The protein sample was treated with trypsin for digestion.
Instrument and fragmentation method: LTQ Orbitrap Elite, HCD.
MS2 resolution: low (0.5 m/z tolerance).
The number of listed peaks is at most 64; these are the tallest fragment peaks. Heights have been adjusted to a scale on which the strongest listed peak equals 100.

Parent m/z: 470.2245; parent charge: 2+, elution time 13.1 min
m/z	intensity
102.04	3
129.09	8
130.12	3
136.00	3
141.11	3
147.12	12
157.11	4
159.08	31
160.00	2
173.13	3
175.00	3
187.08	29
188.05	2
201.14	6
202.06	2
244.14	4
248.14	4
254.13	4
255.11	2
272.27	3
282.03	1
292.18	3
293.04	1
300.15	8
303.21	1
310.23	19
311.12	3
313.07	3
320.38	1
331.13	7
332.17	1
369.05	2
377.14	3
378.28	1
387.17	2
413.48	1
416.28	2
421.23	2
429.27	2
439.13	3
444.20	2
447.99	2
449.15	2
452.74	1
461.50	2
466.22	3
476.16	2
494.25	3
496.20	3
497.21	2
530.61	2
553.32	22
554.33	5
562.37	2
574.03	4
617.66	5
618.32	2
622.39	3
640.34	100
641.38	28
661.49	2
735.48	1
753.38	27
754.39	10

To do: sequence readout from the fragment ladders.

The precursor ion at m/z 470.2245 carries charge 2+, so its neutral mass is 938.434 Da.

For the y series, read from the C-terminus and start from water plus a proton (19.018):
y1 147.12: +128.10 = K/Q
y2 310.23: +163.11 = Y
y3 439.13: +128.90 = E
y4 496.20: +57.07 = G
y5 553.32: +57.12 = G
y6 640.34: +87.02 = S
y7 753.38: +113.04 = L/I
Intact peptide (MH+) less the final y ion: 186.06 = perhaps W, or A + D, or E + G, or S + V (order unknown)

b ions: N-terminus first, starting mass one proton (1.007):
b 187.08: +186.07 = perhaps W, or A + D, or E + G, or S + V (order unknown)
b 300.15: +113.07 = L/I
b 444.20: +144.05 = perhaps G + S (order unknown)

Putting the steps together: [186.07]LSGGEY(K/Q). This is not a full sequence. Any L could be I.

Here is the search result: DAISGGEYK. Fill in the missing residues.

DA accounts for the 186.07 gap (calc. 186.064).
The peptide's calculated mass is 938.435 Da.

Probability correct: 0.99
Fragment matches: 147.12 y1; 310.23 y2; 439.13 y3; 496.20 y4; 553.32 y5; 640.34 y6; 753.38 y7; 187.08 b2; 300.15 b3; 444.20 b5; 129.09 y1-H2O; 292.18 y2-H2O; 159.08 a2; 272.27 a3; 136.00 imm(Y); 554.33 y5 M+1; 641.38 y6 M+1; 754.39 y7 M+1